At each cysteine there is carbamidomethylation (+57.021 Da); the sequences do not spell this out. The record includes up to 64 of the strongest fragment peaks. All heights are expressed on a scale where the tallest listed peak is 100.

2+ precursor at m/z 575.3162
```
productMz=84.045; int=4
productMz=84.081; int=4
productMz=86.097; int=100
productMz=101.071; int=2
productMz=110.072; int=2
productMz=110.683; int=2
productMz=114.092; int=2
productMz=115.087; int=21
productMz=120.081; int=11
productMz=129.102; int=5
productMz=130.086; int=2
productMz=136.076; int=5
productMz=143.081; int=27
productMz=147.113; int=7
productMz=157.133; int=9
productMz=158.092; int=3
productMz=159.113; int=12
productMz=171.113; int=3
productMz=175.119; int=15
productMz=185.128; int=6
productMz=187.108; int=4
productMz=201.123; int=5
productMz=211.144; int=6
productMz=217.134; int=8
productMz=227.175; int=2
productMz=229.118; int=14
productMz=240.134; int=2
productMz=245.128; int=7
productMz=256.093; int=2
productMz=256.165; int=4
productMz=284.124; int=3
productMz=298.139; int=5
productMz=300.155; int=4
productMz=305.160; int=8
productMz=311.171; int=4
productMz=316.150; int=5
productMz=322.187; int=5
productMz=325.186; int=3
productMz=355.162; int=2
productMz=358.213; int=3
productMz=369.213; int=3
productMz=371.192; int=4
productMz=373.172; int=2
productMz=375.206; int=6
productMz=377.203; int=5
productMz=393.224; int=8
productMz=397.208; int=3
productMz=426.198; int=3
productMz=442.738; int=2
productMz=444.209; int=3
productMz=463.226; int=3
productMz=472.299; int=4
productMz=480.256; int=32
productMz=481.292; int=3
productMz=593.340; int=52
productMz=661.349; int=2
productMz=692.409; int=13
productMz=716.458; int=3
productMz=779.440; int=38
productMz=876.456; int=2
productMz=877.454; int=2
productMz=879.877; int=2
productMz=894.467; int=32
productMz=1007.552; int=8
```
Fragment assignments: 175.119: y1 | 322.187: y2 | 393.224: y3 | 480.256: y4 | 593.340: y5 | 692.409: y6 | 779.440: y7 | 894.467: y8 | 1007.552: y9 | 143.081: b2 | 256.165: b3 | 371.192: b4 | 158.092: y1-NH3 | 305.160: y2-NH3 | 463.226: y4-NH3 | 876.456: y8-H2O | 115.087: a2 | 157.133: int. AL-CO | 159.113: int. SV-CO | 185.128: int. AL | 187.108: int. SV | 201.123: int. LS | 229.118: int. LD | 298.139: int. LDS-H2O | 300.155: int. ALD | 316.150: int. LDS | 86.097: imm L/I | 120.081: imm F | 877.454: y8-H2O M+1
Best match: AALDSVLSAFR 99%
Monoisotopic mass: 1148.6190 Da
Precursor error: -1.0 ppm
Intensity explained: 79%
Cleavages seen: 9 of 10
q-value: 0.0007
Protein: Probable D-lactate dehydrogenase, mitochondrial (ldhd, A0A8C4EIQ6)
Neutral mass: 1148.618 Da

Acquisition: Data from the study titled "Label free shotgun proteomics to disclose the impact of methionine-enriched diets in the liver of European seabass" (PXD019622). Organism: Dicentrarchus labrax. Experimental condition: material: liver; time: 85 days of feeding. The enzyme used for digestion was trypsin. Acquisition was done on Q Exactive.